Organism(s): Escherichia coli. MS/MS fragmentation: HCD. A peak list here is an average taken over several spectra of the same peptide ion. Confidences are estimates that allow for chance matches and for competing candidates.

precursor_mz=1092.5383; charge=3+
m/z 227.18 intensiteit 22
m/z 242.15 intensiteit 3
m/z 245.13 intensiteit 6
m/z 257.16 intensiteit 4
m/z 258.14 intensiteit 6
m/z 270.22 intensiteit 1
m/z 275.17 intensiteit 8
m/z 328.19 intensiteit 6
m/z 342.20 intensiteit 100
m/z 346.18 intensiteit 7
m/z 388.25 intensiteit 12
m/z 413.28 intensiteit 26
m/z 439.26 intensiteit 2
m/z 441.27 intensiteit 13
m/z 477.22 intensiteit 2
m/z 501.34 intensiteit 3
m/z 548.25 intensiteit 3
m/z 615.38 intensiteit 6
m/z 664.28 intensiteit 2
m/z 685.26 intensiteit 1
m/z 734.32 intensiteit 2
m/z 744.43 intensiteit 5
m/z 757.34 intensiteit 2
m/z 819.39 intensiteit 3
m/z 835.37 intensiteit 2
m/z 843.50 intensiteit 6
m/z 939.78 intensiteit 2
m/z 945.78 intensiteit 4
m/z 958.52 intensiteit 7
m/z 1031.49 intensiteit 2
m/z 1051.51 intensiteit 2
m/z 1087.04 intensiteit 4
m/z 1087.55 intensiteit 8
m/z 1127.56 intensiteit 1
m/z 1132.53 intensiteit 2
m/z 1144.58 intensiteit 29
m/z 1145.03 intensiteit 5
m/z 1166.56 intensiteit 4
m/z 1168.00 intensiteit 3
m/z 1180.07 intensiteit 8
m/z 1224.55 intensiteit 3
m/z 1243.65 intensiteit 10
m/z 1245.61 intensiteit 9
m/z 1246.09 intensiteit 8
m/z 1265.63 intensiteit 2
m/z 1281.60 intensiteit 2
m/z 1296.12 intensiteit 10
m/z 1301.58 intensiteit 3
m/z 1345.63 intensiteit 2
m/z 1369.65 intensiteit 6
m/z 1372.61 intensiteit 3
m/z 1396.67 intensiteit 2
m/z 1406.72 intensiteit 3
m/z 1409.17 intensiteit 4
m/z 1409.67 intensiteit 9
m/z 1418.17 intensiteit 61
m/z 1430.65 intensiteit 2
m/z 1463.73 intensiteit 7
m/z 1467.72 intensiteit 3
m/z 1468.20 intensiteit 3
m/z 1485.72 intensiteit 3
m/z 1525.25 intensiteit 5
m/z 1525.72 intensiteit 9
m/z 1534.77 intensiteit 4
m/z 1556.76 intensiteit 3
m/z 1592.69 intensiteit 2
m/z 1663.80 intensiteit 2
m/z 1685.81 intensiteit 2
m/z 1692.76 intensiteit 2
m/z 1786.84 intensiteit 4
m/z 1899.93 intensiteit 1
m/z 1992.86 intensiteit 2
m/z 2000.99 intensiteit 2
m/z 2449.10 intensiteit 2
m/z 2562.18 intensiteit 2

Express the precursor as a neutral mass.
Mass (neutral) 3274.593 Da, computed as (m/z − 1.00728) × 3.

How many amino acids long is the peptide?
Residue count: 30.

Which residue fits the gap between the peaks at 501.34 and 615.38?
The spacing comes out at 114.04. That corresponds to asparagine (N), residue mass 114.04.

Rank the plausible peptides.
LLDVPFTMADATTLTEAGYVGEDVENIIQK + a sodium ion in place of a proton (+21.982 Da) (site open) (0.99)

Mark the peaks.
227.18: b(2); 242.15: int. IQ; 245.13: int. PF; 257.16: y(2)-H2O; 258.14: y(2)-NH3; 275.17: y(2); 328.19: int. LDV; 342.20: b(3); 346.18: int. PFT; 388.25: y(3); 413.28: a(4); 441.27: b(4); 477.22: int. PFTM; 501.34: y(4); 548.25: int. PFTMA; 615.38: y(5); 744.43: y(6); 843.50: y(7); 958.52: y(8); 1051.51: y(19)++; 1087.04: y(20)++; 1087.55: y(20)++ 13C; 1127.56: y(10)-NH3; 1144.58: y(10); 1180.07: y(22)++; 1243.65: y(11); 1296.12: y(24)++; 1369.65: y(25)++; 1406.72: y(12); 1409.17: y(26)-H2O++; 1409.67: y(26)-NH3++; 1418.17: y(26)++; 1463.73: y(13); 1534.77: y(14); 1685.81: y(15); 1786.84: y(16); 1899.93: y(17); 2000.99: y(18)

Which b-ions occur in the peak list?
b2, b3 and b4.

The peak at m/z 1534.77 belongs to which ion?
What appears at m/z 1534.77 is y(14), namely the last 14 residues (AGYVGEDVENIIQK), charge 1+.

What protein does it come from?
ATP-dependent Clp protease ATP-binding subunit ClpX (clpX, P0A6H1), residues 135 to 164.

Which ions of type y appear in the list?
y2, y3, y4, y5, y6, y7, y8, y10, y11, y12, y13, y14, y15, y16, y17, y18, y19, y20, y22, y24, y25 and y26.